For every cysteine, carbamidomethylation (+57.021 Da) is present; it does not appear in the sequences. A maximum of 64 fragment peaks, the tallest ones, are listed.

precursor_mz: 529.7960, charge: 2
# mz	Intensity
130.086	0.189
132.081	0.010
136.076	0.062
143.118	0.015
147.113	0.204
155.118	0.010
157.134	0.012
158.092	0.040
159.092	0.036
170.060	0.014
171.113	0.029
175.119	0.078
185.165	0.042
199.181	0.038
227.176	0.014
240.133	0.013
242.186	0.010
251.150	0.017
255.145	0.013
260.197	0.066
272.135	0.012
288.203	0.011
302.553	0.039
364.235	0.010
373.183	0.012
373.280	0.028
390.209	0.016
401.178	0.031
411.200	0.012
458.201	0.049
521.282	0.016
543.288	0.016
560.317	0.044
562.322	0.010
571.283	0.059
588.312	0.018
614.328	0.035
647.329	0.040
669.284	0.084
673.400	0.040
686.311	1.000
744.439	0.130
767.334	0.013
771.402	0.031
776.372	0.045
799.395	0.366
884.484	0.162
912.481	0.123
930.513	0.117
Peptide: RDEGIDLLK (99%)
PTMs: none | Chemical formula: C45H79N13O16 | Precursor mass error: +0.6 ppm | Backbone bonds with an ion: 7 of 8 | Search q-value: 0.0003 | Order taken from the database: R1-D2
Marked peaks:
130.086 → y1-NH3
143.118 → int. GI-CO
147.113 → y1
171.113 → int. GI
199.181 → int. LL-CO
227.176 → int. LL
242.186 → y2-H2O
260.197 → y2
272.135 → b2
373.183 → a3
373.280 → y3
401.178 → b3
458.201 → b4
521.282 → prec-NH3^2
543.288 → a5
571.283 → b5
669.284 → b6-NH3
686.311 → b6
771.402 → a7
799.395 → b7
884.484 → a8
912.481 → b8

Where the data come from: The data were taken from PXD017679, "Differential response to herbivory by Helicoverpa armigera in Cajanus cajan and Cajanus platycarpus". In terms of species, the sample is from Cajanus cajan. Protein cleavage by trypsin. Spectra from Q Exactive HF.